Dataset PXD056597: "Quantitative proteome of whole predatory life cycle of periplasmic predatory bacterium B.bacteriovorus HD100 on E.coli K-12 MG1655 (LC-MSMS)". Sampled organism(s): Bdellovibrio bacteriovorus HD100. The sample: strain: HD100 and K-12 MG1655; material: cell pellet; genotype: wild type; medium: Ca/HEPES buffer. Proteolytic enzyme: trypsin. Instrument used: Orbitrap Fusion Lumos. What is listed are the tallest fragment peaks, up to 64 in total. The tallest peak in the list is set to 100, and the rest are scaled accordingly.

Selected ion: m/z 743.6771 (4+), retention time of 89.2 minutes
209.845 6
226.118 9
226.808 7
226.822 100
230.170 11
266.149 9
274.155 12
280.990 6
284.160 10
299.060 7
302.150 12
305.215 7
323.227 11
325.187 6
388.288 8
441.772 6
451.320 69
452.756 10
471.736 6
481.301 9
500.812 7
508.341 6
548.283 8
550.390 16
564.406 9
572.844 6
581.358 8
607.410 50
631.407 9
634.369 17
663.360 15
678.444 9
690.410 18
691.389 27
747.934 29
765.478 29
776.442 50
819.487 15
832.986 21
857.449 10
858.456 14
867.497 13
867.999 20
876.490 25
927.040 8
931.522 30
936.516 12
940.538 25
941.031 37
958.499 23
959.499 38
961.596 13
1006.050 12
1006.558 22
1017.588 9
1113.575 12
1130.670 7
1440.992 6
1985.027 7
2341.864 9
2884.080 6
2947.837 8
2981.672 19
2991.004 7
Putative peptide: [TMTpro]-ESAAIAGLLHNIGLSQMPVSAGVK[TMTpro] (very high, 99%)
PTMs: a TMTpro tag on the N-terminus and a TMTpro tag on K24; Error: -1.0 ppm; Cleavages seen: 16 of 23; Species: Bdellovibrio bacteriovorus; Residues the ladder does not order: E1-A4, A6-L8, G13-L14, P18-V19
Peak labels: 266.149: internal-PVS-H2O; 284.160: internal-PVS; 305.215: tag ion; 451.320: y1; 481.301: y7 2+; 550.390: y2; 607.410: y3; 634.369: b10 2+; 663.360: b4; 678.444: y4; 691.389: b11 2+; 747.934: b12 2+; 765.478: y5; 776.442: b5; 832.986: b14 2+; 867.497: b15-H2O 2+; 867.999: b15-NH3 2+; 876.490: b15 2+; 931.522: b16-H2O 2+; 940.538: b16 2+; 941.031: b16 2+ M+1; 961.596: y7; 1006.050: b17 2+; 1006.558: b17 2+ M+1; 1017.588: b8; 1130.670: b9